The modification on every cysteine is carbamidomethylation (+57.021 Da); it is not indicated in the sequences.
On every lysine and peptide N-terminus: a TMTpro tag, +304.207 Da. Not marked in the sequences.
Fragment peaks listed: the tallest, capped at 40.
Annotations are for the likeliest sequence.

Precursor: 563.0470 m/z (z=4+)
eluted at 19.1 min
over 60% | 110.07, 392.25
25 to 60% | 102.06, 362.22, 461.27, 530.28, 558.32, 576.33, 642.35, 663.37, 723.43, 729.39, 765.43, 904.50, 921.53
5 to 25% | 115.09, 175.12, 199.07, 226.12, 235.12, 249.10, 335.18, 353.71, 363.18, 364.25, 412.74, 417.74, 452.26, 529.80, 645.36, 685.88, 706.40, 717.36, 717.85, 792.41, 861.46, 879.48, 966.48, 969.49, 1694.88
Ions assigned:
- 175.12: y1 +R
- 723.43: y6
- 362.22: y6^2+
- 412.74: y7^2+ +T
- 921.53: y8 +P
- 461.27: y8^2+
- 529.80: y9^2+ +H
- 642.35: y11^2+ +PQ
- 685.88: y12^2+ +S
- 729.39: y13^2+ +S
- 392.25: b1 +S
- 576.33: b3 +PS
- 663.37: b4 +S
- 792.41: b5 +E
- 966.48: b7 +SS
- 706.40: y6-17
- 353.71: y6-17^2+
- 904.50: y8-17
- 452.26: y8-18^2+
- 558.32: b3-18
- 645.36: b4-18
- 364.25: a1
- 226.12: int PQ
- 235.12: int HP
- 363.18: int PQH
- 102.06: immonium E
- 110.07: immonium H
Matches: {"SPSSESSPQHPTPPTRPR": "99%"}
Modified residues: only the fixed ones
Chemical formula: C89[13C]7H154N28[15N]2O32
Monoisotopic mass: 2248.1521 Da
Mass error: +3.0 ppm
Matched intensity: 80%
Source protein: Dual specificity mitogen-activated protein kinase kinase 7 (Map2k7, Q8CE90)
Location: 71-88
Protein's organism: Mus musculus
Residues the ladder does not order: P2-S3, P8-Q9, P13-P17

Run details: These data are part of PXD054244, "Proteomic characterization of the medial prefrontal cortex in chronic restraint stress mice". The specimen is from Mus musculus. Conditions of this sample: material: medial prefrontal cortex. Proteolytic enzyme: trypsin. Instrument = Orbitrap Fusion Lumos.